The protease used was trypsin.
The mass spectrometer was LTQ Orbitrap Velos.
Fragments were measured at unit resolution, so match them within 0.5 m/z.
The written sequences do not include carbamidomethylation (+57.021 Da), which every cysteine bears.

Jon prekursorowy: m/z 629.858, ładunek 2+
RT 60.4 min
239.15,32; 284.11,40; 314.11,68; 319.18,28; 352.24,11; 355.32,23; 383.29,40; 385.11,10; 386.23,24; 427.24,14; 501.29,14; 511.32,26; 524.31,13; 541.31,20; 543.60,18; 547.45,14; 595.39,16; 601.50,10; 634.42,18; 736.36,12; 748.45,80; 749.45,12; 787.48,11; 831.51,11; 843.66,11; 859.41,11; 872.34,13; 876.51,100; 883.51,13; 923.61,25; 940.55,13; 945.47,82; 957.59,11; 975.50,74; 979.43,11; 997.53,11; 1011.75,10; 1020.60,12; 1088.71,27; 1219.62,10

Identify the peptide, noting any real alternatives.
  AVIVQNSDIATK (0.99)

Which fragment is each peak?
876.51 y_8+, 748.45 y_7+, 975.50 y_9+, 284.11 b_3+, 383.29 b_4+, 319.18 y_3+, 1088.71 y_10+, 511.32 b_5+, 923.61 b_9-NH3+, 355.32 a_4+, 634.42 y_6+, 547.45 y_5+, 940.55 b_9+, 749.45 y_7+ iso1, 859.41 y_8-NH3+, 957.59 y_9-H2O+

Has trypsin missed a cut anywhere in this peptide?
No missed cleavages.